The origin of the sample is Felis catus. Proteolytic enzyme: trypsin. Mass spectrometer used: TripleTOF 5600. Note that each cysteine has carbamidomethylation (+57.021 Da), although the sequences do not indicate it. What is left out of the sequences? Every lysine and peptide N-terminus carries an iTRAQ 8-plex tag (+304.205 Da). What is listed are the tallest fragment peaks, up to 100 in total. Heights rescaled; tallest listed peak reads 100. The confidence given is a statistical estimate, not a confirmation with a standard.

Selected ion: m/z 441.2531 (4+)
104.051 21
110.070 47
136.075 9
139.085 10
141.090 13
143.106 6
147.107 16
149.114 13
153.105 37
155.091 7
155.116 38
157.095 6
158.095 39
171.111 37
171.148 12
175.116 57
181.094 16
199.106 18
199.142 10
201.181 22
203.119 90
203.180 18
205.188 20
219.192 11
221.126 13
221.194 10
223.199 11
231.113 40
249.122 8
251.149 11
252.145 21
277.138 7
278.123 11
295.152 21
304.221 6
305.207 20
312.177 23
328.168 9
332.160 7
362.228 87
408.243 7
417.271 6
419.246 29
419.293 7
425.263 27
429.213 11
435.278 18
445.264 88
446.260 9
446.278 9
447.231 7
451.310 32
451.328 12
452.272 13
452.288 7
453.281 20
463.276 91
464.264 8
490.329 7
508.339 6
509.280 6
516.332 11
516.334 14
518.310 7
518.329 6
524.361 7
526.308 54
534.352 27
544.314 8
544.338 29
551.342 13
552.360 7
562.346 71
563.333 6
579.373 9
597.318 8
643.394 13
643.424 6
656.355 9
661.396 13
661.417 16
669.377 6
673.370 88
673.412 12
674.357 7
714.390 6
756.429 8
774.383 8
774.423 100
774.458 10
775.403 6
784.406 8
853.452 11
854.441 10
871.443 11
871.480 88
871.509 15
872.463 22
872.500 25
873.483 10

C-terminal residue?
Arginine (R)

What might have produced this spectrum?
GTVVMVPTFTLHR, almost certain

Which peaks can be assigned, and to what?
104.051 imm M; 110.070 imm H; 158.095 y1-NH3; 171.111 internal-PT-CO; 171.148 internal-VV-CO; 175.116 y1; 199.106 internal-PT; 199.142 internal-VV; 203.119 internal-VM-CO; 221.126 internal-TF-CO; 231.113 internal-VM; 249.122 internal-TF; 251.149 internal-LH; 295.152 y2-NH3; 312.177 y2; 328.168 internal-MVP; 362.228 b1; 408.243 y3-NH3; 425.263 y3; 429.213 internal-MVPT; 445.264 b2-H2O; 463.276 b2; 509.280 y4-NH3; 526.308 y4; 534.352 a3; 544.338 b3-H2O; 562.346 b3; 656.355 y5-NH3; 661.417 b4; 673.370 y5; 756.429 y6-H2O; 774.423 y6; 774.458 b5-H2O; 853.452 y7-H2O; 854.441 y7-NH3; 871.480 y7

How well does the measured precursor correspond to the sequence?
Expected m/z 441.2551; deviation -4.6 ppm.

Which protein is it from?
Cytochrome P450 3A (CYP3A131 *1A, A0A4Y1SC49), residues 391 to 403 (other genes whose proteins hold it: 2).

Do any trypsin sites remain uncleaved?
No.